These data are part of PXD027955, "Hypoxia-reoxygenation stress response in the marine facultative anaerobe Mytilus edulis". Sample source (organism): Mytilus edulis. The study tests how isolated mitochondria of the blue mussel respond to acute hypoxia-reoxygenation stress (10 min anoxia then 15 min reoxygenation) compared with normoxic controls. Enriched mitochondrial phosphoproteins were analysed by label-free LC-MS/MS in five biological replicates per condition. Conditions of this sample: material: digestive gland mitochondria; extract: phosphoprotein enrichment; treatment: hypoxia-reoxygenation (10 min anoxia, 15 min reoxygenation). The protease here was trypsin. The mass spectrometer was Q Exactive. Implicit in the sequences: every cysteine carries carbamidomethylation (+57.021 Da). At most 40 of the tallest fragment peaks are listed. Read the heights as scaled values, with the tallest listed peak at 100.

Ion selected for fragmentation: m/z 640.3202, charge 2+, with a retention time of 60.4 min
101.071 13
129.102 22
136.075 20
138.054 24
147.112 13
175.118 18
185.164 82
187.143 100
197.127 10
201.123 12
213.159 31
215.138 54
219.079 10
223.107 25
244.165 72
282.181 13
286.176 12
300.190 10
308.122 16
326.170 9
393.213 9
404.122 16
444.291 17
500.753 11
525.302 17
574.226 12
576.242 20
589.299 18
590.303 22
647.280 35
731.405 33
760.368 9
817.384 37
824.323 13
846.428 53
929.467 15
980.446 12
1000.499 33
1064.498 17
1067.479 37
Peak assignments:
| m/z | ion |
|---|---|
| 147.112 | y1+ +K |
| 244.165 | y2+ +P |
| 576.242 | y5+ +GCD |
| 647.280 | y6+ +A |
| 760.368 | y7+ +I |
| 817.384 | y8+ +G |
| 980.446 | y9+ +Y |
| 1067.479 | y10+ +S |
| 213.159 | b2+ +LV |
| 300.190 | b3+ +S |
| 129.102 | y1-H2O+ |
| 282.181 | b3-H2O+ |
| 185.164 | a2+ |
| 308.122 | int. SYG |
| 404.122 | int. AGCD |
| 136.075 | immonium Y |
ID: LVSYGIAGCDPK
Conf.: almost certain
Modified residues: only the fixed ones
Monoisotopic mass: 1278.6278 Da
Bond coverage: 8 of 11
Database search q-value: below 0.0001
Neutral mass: 1278.626 Da